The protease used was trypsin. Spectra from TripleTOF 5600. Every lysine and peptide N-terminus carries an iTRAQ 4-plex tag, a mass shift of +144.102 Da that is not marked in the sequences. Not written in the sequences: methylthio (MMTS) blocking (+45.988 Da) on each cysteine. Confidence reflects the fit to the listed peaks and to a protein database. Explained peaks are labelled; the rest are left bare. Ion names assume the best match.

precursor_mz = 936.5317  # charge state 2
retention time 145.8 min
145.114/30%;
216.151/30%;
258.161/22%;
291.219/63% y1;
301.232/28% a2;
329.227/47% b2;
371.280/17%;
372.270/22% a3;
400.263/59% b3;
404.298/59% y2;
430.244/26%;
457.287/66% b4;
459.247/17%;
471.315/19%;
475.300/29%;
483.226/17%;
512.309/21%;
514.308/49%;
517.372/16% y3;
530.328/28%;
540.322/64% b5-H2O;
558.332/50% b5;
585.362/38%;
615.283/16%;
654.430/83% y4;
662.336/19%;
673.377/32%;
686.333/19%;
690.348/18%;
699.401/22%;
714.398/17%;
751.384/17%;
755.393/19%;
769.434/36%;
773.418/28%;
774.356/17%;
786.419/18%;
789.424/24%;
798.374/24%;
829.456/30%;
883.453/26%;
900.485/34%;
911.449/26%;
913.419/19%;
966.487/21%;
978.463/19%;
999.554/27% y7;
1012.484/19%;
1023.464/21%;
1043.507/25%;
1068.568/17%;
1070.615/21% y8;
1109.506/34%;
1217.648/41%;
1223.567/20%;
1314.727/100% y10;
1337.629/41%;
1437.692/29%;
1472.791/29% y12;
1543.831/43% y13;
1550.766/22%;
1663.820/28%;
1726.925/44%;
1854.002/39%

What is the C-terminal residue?
K = lysine.

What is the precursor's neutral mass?
Taking the proton mass 1.00728 off the m/z and then multiplying by 2 gives 1871.049 Da.

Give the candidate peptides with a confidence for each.
1. ALAGTPFAVMDHLLK	99%

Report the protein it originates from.
Large ribosomal subunit protein uL10 (rplJ, B5ELX0), residues 63 to 77.